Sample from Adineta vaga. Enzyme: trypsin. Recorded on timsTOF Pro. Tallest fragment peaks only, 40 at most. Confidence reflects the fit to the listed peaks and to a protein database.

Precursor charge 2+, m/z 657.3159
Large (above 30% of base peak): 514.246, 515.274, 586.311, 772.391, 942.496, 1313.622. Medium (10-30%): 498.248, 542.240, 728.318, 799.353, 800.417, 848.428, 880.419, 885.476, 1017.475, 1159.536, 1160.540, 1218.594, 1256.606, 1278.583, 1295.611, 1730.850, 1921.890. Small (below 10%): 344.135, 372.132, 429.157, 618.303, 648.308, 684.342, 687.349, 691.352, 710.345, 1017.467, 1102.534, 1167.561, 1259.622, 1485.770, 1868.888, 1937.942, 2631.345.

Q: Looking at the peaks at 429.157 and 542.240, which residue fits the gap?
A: The distance between the peaks is 113.083, which fits the residue mass of leucine or isoleucine (L/I), 113.084.

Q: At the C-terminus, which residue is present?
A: Arginine (R).

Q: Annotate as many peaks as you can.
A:
ion	m/z
y4	515.274
y5	586.311
y6	772.391
y7	885.476
y8	942.496
y9	1102.534
y10	1159.536
y11	1256.606
b4	372.132
b5	429.157
b6	542.240
b7	728.318
b8	799.353
y4-NH3	498.248
a6	514.246
precursor-H2O 2+	648.308
precursor	1313.622
y10 13C	1160.540

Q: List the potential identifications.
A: GPGC[Carbamidomethyl]GIWAPGWR
Probability correct: 99%

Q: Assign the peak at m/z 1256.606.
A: The peak at m/z 1256.606 belongs to y11, i.e. the last 11 residues (PGCGIWAPGWR), charge 1+.